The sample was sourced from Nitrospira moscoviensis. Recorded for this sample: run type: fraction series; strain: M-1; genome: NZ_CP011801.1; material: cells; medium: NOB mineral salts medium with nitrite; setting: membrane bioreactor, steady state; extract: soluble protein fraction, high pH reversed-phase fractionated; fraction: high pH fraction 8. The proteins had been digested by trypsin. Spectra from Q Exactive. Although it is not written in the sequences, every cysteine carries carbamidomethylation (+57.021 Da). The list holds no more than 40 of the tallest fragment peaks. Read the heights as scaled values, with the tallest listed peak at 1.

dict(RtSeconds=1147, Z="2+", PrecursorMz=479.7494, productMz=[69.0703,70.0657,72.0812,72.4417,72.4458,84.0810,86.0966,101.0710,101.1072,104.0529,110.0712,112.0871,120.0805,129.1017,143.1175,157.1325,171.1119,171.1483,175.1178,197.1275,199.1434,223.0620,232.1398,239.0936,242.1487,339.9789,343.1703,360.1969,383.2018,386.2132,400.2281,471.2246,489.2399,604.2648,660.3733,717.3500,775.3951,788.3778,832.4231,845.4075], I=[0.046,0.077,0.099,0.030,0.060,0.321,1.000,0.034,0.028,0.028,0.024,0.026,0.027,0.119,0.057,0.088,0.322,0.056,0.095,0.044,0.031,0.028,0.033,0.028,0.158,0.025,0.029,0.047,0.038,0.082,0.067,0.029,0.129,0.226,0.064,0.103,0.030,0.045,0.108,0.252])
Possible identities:
#1 IGAIDEQGR: confident
Modifications: none
Chemical formula: C39H67N13O15
Precursor error: -3.9 ppm
Share of listed intensity explained: 61%
Bonds covered: 8 of 8
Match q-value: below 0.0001
Protein match: Bifunctional Phosphomannomutase/phosphoglucomutase (manB, A0A0K2GFY5)
Protein positions: 240-248
Protein's organism: Nitrospira moscoviensis
Observed mass: 957.484 Da
Residues the ladder does not order: none
Peak assignments: 86.0966 (immonium L/I), 101.0710 (immonium Q), 112.0871 (immonium R-NH3), 143.1175 (a2), 171.1119 (b2), 175.1178 (y1), 232.1398 (y2), 242.1487 (b3), 343.1703 (y3-NH3), 360.1969 (y3), 471.2246 (y4-H2O), 489.2399 (y4), 604.2648 (y5), 717.3500 (y6), 845.4075 (y8)